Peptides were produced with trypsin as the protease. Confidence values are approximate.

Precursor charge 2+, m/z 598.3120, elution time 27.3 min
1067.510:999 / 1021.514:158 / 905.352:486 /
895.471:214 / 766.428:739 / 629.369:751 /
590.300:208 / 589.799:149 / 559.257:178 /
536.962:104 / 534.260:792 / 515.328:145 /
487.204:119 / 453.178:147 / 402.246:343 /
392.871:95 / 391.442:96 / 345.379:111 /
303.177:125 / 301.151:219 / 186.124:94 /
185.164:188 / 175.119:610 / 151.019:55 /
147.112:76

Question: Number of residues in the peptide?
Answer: It contains 10 residues.

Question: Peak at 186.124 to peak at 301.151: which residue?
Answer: The spacing of 115.027 matches aspartate (D), whose residue mass is 115.027.

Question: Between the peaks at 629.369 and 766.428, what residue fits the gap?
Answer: Subtraction gives 137.059, which matches the residue mass of histidine (H) (137.059).

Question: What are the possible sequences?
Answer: KGDEHNIVQR
Match probability: 0.99

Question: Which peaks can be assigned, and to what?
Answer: 175.119 y1 | 186.124 b2 | 301.151 b3 | 303.177 y2 | 402.246 y3 | 515.328 y4 | 534.260 y9++ | 589.799 precursor-NH3++ | 590.300 precursor-NH3++ isotope | 629.369 y5 | 766.428 y6 | 895.471 y7 | 1021.514 b9 | 1067.510 y9

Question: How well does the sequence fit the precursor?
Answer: Error in ppm: -0.9 (calculated m/z 598.3125).

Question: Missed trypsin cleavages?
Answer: The chain stayed uncut after K1, which makes 1.

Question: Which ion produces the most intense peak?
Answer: The ion y9 accounts for m/z 1067.510: the last 9 residues (GDEHNIVQR), charge 1+.

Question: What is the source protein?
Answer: Tetratricopeptide repeat (TPR)-like superfamily protein (TRAPPC8, F4KCR0), residues 855 to 864 (not unique: other genes encoding it, 3).